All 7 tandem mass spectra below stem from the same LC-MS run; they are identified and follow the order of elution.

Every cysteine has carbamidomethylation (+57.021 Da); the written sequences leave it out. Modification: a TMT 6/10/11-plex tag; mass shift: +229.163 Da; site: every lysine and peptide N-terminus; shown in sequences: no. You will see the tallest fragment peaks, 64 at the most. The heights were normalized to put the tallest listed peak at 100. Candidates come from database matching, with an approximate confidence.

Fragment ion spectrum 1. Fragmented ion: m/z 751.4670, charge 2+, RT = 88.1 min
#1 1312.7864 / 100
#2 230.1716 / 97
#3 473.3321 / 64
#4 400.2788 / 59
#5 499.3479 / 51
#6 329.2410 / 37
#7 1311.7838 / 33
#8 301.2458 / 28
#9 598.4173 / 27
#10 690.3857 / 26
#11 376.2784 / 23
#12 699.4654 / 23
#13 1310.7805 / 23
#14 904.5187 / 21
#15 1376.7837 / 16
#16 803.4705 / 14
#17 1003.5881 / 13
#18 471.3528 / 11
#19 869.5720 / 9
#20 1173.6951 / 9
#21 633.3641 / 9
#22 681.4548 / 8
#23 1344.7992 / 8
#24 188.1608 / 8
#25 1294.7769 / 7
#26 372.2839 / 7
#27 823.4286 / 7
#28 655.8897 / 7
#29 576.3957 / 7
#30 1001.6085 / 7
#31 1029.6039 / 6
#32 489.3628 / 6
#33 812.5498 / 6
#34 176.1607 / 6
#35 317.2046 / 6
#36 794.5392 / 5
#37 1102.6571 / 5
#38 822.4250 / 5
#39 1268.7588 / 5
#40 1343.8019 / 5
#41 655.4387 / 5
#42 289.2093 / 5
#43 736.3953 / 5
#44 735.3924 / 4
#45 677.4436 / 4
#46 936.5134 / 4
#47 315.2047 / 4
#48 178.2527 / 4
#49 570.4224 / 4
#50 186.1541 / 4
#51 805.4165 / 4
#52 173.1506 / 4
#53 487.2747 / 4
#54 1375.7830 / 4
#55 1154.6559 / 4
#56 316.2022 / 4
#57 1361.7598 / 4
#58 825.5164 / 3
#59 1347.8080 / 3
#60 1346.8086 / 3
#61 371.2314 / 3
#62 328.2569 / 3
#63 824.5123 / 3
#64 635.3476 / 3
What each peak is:
tag ion 230.1716
a(1) 301.2458
b(1) 329.2410
int(AVVT) 371.2314
a(2) 372.2839
y(1) 376.2784
b(2) 400.2788
a(3) 471.3528
y(2) 473.3321
b(3) 499.3479
a(4) 570.4224
b(4) 598.4173
y(3) 633.3641
b(5)-H2O 681.4548
y(4) 690.3857
b(5) 699.4654
b(6)-H2O 794.5392
y(5) 803.4705
b(6) 812.5498
b(7) 869.5720
y(6) 904.5187
a(8) 1001.6085
y(7) 1003.5881
b(8) 1029.6039
y(8) 1102.6571
y(9) 1173.6951
Possible identities:
1) VAVVTLGCPK [0.99]
Modifications: only the fixed ones; Theoretical neutral mass: 1500.9104 Da; Share of listed intensity explained: 63%; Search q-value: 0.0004; Protein match: Ribosomal protein uS12 methylthiotransferase RimO (rimO, Q24W37); Location: 8-17; Organism: Desulfitobacterium hafniense

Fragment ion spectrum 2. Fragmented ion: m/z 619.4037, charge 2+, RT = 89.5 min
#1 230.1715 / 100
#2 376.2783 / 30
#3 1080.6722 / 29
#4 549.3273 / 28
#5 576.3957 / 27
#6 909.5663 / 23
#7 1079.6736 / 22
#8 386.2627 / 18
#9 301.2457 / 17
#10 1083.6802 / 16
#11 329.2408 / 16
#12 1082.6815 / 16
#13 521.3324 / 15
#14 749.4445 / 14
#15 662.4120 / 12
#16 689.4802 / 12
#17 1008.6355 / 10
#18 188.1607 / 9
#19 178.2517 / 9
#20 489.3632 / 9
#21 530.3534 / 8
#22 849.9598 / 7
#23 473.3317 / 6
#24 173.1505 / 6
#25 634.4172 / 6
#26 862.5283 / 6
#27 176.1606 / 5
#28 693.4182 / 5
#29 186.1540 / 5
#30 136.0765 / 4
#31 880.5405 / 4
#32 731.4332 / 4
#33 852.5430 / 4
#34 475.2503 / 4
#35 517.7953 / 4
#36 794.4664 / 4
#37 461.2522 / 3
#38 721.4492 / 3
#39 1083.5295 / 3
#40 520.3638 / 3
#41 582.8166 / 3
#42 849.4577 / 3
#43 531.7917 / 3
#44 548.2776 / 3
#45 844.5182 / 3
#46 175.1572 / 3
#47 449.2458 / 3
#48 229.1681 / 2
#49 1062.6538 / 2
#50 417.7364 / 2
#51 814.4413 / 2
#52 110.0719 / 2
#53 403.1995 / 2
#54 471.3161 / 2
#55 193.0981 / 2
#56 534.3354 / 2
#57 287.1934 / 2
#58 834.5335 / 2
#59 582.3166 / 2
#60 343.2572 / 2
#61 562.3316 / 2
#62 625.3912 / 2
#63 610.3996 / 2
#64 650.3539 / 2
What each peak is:
immonium Y 136.0765
tag ion 230.1715
a(1) 301.2457
b(1) 329.2408
y(1) 376.2783
b(2) 386.2627
y(2) 489.3632
a(3) 521.3324
b(3) 549.3273
y(3) 576.3957
precursor-H2O 2+ 610.3996
a(4) 634.4172
b(4) 662.4120
y(4) 689.4802
a(5) 721.4492
b(5)-H2O 731.4332
b(5) 749.4445
y(5)-H2O 834.5335
b(6)-H2O 844.5182
y(5) 852.5430
b(6) 862.5283
y(6) 909.5663
Possible identities:
1) VGYISLK [0.99]
Modifications: only the fixed ones; Theoretical neutral mass: 1236.7848 Da; Share of listed intensity explained: 61%; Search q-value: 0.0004; Protein match: Metal dependent phosphohydrolase (Dhaf_4392, B8FVJ5); Location: 43-49; Organism: Desulfitobacterium hafniense

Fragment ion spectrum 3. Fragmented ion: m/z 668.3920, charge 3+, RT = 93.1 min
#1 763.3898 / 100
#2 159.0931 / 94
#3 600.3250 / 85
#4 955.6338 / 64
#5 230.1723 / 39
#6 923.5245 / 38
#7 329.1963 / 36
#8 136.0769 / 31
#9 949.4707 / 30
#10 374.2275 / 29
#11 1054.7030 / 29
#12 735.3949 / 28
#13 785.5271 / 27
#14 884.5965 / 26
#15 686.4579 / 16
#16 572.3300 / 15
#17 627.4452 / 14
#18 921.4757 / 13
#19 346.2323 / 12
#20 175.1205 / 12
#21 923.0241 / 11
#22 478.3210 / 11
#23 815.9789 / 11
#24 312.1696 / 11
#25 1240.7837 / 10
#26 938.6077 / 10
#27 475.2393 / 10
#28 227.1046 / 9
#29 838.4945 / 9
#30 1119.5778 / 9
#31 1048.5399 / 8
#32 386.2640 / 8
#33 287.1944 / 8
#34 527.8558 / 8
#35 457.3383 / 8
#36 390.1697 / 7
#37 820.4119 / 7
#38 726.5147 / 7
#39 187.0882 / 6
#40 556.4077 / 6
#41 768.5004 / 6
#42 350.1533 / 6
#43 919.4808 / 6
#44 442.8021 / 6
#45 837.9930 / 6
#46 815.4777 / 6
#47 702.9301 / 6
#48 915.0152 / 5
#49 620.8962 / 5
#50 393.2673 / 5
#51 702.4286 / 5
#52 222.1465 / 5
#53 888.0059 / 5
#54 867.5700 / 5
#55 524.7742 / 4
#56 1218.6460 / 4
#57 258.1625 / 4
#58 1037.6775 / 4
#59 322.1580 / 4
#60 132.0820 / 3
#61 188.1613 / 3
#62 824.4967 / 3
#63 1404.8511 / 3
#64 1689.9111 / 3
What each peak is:
immonium Y 136.0769
immonium W 159.0931
y(1) 175.1205
int(PE) 227.1046
tag ion 230.1723
b(1) 287.1944
y(3)-NH3 312.1696
int(YW-CO) 322.1580
y(3) 329.1963
a(2) 346.2323
int(YW) 350.1533
b(2) 374.2275
int(PEY) 390.1697
y(5) 2+ 393.2673
y(6) 2+ 442.8021
int(VK) 457.3383
y(7) 2+ 478.3210
y(8) 2+ 527.8558
int(VVK) 556.4077
a(4) 572.3300
b(4) 600.3250
y(9) 2+ 620.8962
int(AVVK) 627.4452
y(4) 686.4579
y(10) 2+ 702.4286
y(10) 2+ iso1 702.9301
a(5) 735.3949
b(5) 763.3898
y(5)-NH3 768.5004
y(5) 785.5271
y(12) 2+ 815.4777
y(12) 2+ iso1 815.9789
b(11) 2+ 837.9930
b(11) 2+ iso1 838.4945
y(6)-NH3 867.5700
y(6) 884.5965
a(6) 921.4757
y(7)-NH3 938.6077
b(6) 949.4707
y(7) 955.6338
y(8)-NH3 1037.6775
b(7) 1048.5399
y(8) 1054.7030
b(8) 1119.5778
b(9) 1218.6460
y(9) 1240.7837
Possible identities:
1) GSPEYWVAVVKPGR [0.99]
Modifications: only the fixed ones; Theoretical neutral mass: 2002.1406 Da; Share of listed intensity explained: 87%; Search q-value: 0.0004; Protein match: Large ribosomal subunit protein uL16 (rplP, B8G1X3); Location: 88-101; Organism: Desulfitobacterium hafniense

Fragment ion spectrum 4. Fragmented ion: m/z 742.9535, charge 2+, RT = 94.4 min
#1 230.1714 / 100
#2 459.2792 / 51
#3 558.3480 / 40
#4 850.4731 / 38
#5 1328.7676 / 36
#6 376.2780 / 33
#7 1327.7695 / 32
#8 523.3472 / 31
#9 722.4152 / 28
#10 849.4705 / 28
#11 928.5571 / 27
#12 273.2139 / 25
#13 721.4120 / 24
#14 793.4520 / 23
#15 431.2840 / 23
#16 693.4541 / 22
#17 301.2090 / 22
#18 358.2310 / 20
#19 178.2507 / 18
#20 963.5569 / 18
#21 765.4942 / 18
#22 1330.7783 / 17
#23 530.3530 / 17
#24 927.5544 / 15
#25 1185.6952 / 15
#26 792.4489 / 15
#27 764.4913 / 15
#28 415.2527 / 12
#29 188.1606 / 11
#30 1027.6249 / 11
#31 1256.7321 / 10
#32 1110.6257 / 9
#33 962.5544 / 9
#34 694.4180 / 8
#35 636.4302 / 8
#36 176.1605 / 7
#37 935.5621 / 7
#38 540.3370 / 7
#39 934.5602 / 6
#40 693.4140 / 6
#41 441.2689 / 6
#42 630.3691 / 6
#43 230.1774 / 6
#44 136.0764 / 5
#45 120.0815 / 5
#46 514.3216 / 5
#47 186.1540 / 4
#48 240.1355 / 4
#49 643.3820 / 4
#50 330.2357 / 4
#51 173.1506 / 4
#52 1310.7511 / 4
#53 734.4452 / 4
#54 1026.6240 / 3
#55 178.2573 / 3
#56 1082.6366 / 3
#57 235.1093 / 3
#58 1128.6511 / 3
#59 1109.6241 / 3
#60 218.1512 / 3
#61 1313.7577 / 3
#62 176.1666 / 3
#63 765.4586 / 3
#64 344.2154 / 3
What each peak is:
immonium F 120.0815
immonium Y 136.0764
tag ion 230.1714
int(YA) 235.1093
a(1) 273.2139
b(1) 301.2090
a(2) 330.2357
b(2) 358.2310
y(1) 376.2780
a(3) 431.2840
b(3)-H2O 441.2689
b(3) 459.2792
y(2) 523.3472
a(4) 530.3530
b(4)-H2O 540.3370
b(4) 558.3480
y(3) 636.4302
a(5) 693.4140
y(4) 693.4541
b(5) 721.4120
precursor-NH3 2+ 734.4452
y(5) 764.4913
b(6) 792.4489
b(7) 849.4705
y(6) 927.5544
a(8) 934.5602
a(8) iso1 935.5621
b(8) 962.5544
y(7) 1026.6240
b(9) 1109.6241
Possible identities:
1) AGTVYAGIFK [0.99]
Modifications: only the fixed ones; Theoretical neutral mass: 1483.8804 Da; Share of listed intensity explained: 58%; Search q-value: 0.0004; Protein match: Bifunctional ligase/repressor BirA (birA, B8FZE4); Location: 282-291; Organism: Desulfitobacterium hafniense

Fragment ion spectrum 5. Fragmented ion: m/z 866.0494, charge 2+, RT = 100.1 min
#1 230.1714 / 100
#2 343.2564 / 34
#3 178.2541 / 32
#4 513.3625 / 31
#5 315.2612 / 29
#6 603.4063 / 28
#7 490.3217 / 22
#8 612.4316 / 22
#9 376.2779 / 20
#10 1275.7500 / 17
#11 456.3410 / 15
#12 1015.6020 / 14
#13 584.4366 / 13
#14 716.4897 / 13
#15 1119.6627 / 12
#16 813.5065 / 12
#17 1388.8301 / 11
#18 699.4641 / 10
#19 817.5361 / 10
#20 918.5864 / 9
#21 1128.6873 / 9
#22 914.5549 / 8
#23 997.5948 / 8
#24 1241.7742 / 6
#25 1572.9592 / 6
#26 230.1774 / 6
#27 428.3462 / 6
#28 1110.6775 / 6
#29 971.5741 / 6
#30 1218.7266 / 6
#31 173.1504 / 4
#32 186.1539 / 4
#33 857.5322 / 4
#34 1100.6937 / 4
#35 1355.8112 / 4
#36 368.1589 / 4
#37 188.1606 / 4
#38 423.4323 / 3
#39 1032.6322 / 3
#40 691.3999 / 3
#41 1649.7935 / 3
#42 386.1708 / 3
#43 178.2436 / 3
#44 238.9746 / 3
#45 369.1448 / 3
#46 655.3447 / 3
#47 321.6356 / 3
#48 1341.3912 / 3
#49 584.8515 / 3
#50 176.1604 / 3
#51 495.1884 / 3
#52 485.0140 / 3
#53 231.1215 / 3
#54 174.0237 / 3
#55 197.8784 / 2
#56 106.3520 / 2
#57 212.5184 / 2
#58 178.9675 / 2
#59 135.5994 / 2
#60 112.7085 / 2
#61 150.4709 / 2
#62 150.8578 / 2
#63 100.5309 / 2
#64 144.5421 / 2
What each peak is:
tag ion 230.1714
a(1) 315.2612
b(1) 343.2564
y(1) 376.2779
a(2) 428.3462
b(2) 456.3410
y(2) 490.3217
b(3) 513.3625
a(4) 584.4366
y(3) 603.4063
b(4) 612.4316
b(5) 699.4641
y(4) 716.4897
b(6) 813.5065
y(5) 817.5361
precursor-NH3 2+ 857.5322
b(7) 914.5549
y(6) 918.5864
b(8)-H2O 997.5948
b(8) 1015.6020
y(7) 1032.6322
a(9) 1100.6937
b(9)-H2O 1110.6775
y(8) 1119.6627
b(9) 1128.6873
y(9) 1218.7266
b(10) 1241.7742
y(10) 1275.7500
b(11) 1355.8112
y(11) 1388.8301
Possible identities:
1) ILGVSNTTILNK [0.99]
Modifications: only the fixed ones; Theoretical neutral mass: 1730.0708 Da; Share of listed intensity explained: 78%; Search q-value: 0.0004; Protein match: HTH-type transcriptional regulatory protein TyrR (Dhaf_1326, B8G264); Location: 515-526; Organism: Desulfitobacterium hafniense

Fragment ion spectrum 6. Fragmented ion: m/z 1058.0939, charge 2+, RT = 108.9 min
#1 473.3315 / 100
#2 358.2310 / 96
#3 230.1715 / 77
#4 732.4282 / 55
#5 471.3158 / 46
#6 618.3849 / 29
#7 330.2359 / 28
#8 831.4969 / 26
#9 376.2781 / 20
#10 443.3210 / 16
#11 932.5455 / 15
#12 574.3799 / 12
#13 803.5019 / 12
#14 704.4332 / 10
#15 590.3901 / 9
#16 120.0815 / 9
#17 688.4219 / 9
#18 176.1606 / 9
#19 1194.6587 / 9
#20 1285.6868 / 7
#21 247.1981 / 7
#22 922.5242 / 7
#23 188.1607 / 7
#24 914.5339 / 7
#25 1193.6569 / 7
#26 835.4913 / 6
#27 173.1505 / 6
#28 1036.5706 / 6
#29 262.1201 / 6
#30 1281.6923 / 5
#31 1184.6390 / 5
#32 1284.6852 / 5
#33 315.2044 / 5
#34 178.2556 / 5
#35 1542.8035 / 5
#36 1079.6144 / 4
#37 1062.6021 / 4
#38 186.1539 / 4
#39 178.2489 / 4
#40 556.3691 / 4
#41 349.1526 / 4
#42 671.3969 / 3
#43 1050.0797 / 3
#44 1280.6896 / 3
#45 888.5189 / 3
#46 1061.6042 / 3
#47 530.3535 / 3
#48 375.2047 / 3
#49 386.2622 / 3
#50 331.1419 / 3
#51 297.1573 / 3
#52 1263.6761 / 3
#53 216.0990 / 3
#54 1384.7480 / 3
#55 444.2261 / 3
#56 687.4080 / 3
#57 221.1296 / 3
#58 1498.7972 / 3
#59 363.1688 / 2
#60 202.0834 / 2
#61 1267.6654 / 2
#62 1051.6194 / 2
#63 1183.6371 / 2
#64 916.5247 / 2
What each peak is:
immonium F 120.0815
int(NS) 202.0834
int(NT) 216.0990
tag ion 230.1715
int(FN) 262.1201
a(1) 330.2359
int(FNS-H2O) 331.1419
int(FNS) 349.1526
b(1) 358.2310
int(TFN) 363.1688
int(IFN) 375.2047
y(1) 376.2781
a(2) 443.3210
b(2) 471.3158
y(2) 473.3315
y(3)-H2O 556.3691
y(3) 574.3799
a(3) 590.3901
b(3) 618.3849
y(4)-NH3 671.3969
y(4) 688.4219
a(4) 704.4332
b(4) 732.4282
a(5) 803.5019
b(5) 831.4969
y(5) 835.4913
b(6)-H2O 914.5339
y(6) 922.5242
b(6) 932.5455
y(7) 1036.5706
a(7) 1051.6194
b(7)-H2O 1061.6042
b(7) 1079.6144
y(8) 1183.6371
b(8) 1193.6569
b(8) iso1 1194.6587
y(9)-NH3 1267.6654
b(9) 1280.6896
b(9) iso1 1281.6923
y(9) 1284.6852
y(9) iso1 1285.6868
Possible identities:
1) QIFNVTFNSFNTPK [0.99]
Modifications: only the fixed ones; Theoretical neutral mass: 2114.1566 Da; Share of listed intensity explained: 88%; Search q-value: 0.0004; Protein match: Uncharacterized protein (Dhaf_3064, B8G026); Location: 27-40; Organism: Desulfitobacterium hafniense

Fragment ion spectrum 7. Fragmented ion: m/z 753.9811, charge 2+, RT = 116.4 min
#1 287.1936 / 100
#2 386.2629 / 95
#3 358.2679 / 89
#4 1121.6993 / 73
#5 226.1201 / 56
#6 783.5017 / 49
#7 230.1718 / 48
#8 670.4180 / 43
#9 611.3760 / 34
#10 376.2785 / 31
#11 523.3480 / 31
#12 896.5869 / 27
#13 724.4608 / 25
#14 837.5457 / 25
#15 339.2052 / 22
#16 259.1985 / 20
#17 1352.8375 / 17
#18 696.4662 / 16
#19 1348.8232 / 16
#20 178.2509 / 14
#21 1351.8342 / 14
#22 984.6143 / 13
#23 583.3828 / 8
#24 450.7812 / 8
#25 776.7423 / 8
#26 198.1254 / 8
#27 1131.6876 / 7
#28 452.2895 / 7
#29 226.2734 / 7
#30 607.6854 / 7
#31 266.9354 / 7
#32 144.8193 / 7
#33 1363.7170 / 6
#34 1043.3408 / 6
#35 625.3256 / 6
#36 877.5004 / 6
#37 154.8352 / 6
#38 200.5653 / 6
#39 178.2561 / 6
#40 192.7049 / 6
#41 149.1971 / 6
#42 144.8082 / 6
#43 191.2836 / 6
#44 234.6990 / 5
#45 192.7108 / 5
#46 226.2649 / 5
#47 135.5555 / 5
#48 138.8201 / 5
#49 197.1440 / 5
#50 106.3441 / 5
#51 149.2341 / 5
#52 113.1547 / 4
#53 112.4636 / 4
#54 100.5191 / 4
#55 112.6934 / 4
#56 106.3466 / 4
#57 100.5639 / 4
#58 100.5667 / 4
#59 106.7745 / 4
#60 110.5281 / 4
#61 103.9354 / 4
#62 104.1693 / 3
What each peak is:
int(PQ-CO) 198.1254
int(PQ) 226.1201
tag ion 230.1718
a(1) 259.1985
b(1) 287.1936
int(PQI) 339.2052
a(2) 358.2679
y(1) 376.2785
b(2) 386.2629
int(PQIL) 452.2895
y(2) 523.3480
a(4) 583.3828
b(4) 611.3760
y(3) 670.4180
a(5) 696.4662
b(5) 724.4608
y(4) 783.5017
b(6) 837.5457
y(5) 896.5869
b(7) 984.6143
y(7) 1121.6993
b(8) 1131.6876
Possible identities:
1) GVPQILFFK [0.99]
Modifications: only the fixed ones; Theoretical neutral mass: 1505.9376 Da; Share of listed intensity explained: 77%; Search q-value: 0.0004

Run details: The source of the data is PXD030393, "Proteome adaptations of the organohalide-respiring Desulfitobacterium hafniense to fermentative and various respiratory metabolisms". This sample is of Desulfitobacterium hafniense DCB-2 origin. Recorded for this sample: strain: DCB-2; material: cells; extract: OFF-Gel peptide fraction; fraction: 12. Enzymatic digestion was performed using trypsin. The mass spectrometer used was Orbitrap Fusion Lumos, with HCD as the fragmentation method.